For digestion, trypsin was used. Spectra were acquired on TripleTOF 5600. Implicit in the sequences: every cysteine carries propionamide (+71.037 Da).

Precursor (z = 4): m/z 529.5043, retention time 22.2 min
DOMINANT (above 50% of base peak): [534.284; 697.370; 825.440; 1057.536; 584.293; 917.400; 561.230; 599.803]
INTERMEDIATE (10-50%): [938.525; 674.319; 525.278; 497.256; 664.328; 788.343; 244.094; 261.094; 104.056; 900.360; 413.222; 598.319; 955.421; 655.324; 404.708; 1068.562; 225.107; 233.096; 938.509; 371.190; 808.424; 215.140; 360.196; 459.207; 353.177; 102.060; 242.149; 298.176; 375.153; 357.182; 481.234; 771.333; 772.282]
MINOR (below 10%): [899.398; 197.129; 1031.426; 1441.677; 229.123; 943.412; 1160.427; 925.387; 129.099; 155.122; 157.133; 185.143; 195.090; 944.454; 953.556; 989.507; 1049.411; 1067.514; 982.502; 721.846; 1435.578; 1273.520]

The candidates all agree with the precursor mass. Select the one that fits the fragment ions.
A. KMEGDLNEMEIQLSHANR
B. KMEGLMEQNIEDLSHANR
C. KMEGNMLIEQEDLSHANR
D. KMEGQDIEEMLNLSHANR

KMEGDLNEMEIQLSHANR, option A. b and y ions matched: 16 for A, 4 for B, 4 for C and 4 for D.

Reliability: 0.99
Annotation:
internal-IQ 242.149
internal-NE 244.094
y3 360.196
internal-EIQ 371.190
y7-NH3²⁺ 404.708
y7²⁺ 413.222
b8²⁺ 459.207
y12³⁺ 481.234
y4 497.256
y9-H2O²⁺ 525.278
y9²⁺ 534.284
b5 561.230
y5 584.293
y10²⁺ 599.803
y11-H2O²⁺ 655.324
y11²⁺ 664.328
b6 674.319
y6 697.370
b7-NH3 771.333
y7 825.440
b8-H2O 899.398
b8-NH3 900.360
b8 917.400
y8 938.509
b9-NH3 1031.426
b11-NH3 1273.520
y12 1441.677